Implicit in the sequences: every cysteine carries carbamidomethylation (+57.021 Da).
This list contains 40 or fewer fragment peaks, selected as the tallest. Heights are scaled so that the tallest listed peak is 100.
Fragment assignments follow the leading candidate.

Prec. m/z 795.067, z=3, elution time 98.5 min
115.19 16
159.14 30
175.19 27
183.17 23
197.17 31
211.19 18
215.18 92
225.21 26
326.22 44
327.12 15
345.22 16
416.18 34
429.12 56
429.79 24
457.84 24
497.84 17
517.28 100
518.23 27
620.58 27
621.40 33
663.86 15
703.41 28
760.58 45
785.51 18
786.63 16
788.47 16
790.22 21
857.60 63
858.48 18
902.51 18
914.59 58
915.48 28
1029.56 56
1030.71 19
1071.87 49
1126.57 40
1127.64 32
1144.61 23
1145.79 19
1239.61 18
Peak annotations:
m/z 159.14: immonium W
m/z 175.19: y1
m/z 215.18: a2
m/z 225.21: b2-H2O
m/z 345.22: y3
m/z 416.18: y4
m/z 457.84: y9(2+)
m/z 517.28: y5
m/z 518.23: y5 M+1
m/z 620.58: y12(2+)
m/z 621.40: b12(2+)
m/z 703.41: y6
m/z 760.58: y7
m/z 857.60: y8
m/z 858.48: y8 M+1
m/z 914.59: y9
m/z 915.48: y9 M+1
m/z 1029.56: y10 or b10
m/z 1126.57: b11-H2O
m/z 1144.61: b11
m/z 1145.79: b11 M+1
m/z 1239.61: y12
Best hit: EIGGGFAHFLDPLDGPGWTAAVR (0.99)
Bond coverage: 10 of 22 | Order not fixed by the main ion series: E1-D11, L13-D14, A21-V22

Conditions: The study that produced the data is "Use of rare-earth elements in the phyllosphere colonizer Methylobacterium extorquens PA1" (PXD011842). Sample species: Methylorubrum extorquens PA1. The study examines how rare-earth elements such as La3+ regulate methanol dehydrogenases and other proteins in the phyllosphere bacterium Methylobacterium extorquens PA1. Proteomes of bacteria recovered from Arabidopsis thaliana leaves (in planta) were compared with those of bacteria grown on plates, and La3+-regulated proteins were identified in defined media. The sample: strain: PA1; material: bacterial cells. The digesting enzyme was trypsin. Instrument: Orbitrap Fusion; fragmentation: HCD. Fragment masses are of low resolution, good to about 0.5 m/z.